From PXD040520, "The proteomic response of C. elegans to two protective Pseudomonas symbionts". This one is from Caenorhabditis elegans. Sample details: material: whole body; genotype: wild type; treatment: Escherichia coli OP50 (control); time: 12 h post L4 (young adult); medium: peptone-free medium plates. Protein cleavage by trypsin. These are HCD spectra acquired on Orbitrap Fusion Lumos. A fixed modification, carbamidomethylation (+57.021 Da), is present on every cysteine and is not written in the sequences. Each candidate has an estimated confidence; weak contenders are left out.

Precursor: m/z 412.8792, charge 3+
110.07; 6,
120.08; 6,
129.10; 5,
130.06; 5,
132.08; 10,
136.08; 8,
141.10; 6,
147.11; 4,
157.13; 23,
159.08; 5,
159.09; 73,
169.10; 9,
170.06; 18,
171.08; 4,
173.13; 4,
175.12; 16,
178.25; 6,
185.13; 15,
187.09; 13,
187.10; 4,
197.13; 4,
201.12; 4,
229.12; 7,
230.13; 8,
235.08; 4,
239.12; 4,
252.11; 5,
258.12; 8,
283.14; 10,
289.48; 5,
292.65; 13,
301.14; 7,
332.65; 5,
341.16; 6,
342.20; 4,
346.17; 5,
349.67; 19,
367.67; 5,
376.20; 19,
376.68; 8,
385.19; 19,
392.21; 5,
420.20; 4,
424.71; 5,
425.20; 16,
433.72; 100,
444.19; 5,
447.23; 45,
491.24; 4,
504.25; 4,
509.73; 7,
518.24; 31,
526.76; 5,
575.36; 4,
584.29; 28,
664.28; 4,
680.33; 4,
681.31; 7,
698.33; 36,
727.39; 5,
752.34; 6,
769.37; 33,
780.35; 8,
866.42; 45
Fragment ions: 433.72: y8^2+ | 159.09: imm. W | 866.42: y8 | 447.23: y4 | 698.33: y6 | 769.37: y7 | 518.24: y9-17^2+ | 584.29: y5 | 157.13: a2 | 349.67: y6^2+ | 376.20: y3 | 385.19: y7^2+ | 425.20: y8-17^2+ | 175.12: y1 | 185.13: b2 | 292.65: y5^2+ | 283.14: internal PAN | 169.10: internal PA | 376.68: y7-17^2+ | 230.13: internal AW-28 | 258.12: internal AW | 681.31: y6-17 | 341.16: y6-17^2+ | 752.34: y7-17 | 141.10: internal PA-28 | 110.07: imm. H | 526.76: y9^2+ | 289.48: y8^3+ | 424.71: y8-18^2+ | 159.08: internal AS | 491.24: internal PANHA | 420.20: internal PANH
Top candidate: LAWPANHASNR, 99%
Mods: none
Molecular formula: C54H81N19O15
Theoretical neutral mass: 1235.6160 Da
Error: -0.1 ppm
Cleavages seen: 8 of 10
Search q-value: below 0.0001
Species: Caenorhabditis elegans
Observed mass: 1235.616 Da
Order taken from the database: L1-A2, S9-N10